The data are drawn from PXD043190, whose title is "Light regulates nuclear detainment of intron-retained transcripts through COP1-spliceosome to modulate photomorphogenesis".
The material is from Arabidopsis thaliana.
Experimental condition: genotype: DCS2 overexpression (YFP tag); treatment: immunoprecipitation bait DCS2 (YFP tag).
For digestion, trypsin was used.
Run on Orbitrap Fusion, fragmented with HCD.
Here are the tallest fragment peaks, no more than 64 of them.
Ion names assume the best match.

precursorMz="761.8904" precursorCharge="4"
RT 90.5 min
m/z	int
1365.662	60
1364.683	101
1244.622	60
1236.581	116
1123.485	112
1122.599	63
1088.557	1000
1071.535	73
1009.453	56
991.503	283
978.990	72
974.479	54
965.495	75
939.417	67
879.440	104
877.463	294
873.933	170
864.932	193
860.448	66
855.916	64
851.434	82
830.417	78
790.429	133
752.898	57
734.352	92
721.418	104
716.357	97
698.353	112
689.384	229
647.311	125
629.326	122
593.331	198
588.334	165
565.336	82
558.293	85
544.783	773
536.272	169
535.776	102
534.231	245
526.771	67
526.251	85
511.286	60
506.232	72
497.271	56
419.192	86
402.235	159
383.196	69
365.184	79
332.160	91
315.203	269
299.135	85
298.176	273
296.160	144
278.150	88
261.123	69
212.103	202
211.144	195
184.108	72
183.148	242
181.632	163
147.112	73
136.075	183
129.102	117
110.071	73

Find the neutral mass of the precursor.
It comes to 3043.532 Da, via (m/z − 1.00728) × 4.

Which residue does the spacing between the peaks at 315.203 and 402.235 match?
A difference of 87.032 is observed; it matches serine (S), residue mass 87.032.

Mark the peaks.
ion	m/z
y1	147.112
y3	315.203
y4	402.235
y6	588.334
y7	689.384
y8	790.429
y9	877.463
y10	991.503
y11	1088.557
y11 2+	544.783
b2	211.144
b3	298.176
b5	558.293
b6	629.326
b7	716.357
b10	1123.485
b11	1236.581
b12	1364.683
b15 2+	830.417
b16 2+	873.933
b18 2+	978.990
b26 2+	1365.662
y1-H2O	129.102
y9-NH3	860.448
y10-NH3	974.479
y11-NH3	1071.535
y11-H2O 2+	535.776
y11-NH3 2+	536.272
b7-H2O	698.353
b16-H2O 2+	864.932
a2	183.148
internal PN-CO	184.108
internal PN	212.103
internal PY	261.123
internal PPT-H2O	278.150
internal PPT	296.160
internal PNS	299.135
internal PYA	332.160
internal SPYA	419.192
internal PPTSPI	593.331
immonium Y	136.075

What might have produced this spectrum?
PLSPYASYEDLKPPTSPIPNSTTSVSPAK
Match confidence: high
Not ruled out: none found

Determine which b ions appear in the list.
b2, b3, b5, b6, b7, b10, b11, b12, b15, b16, b18 and b26.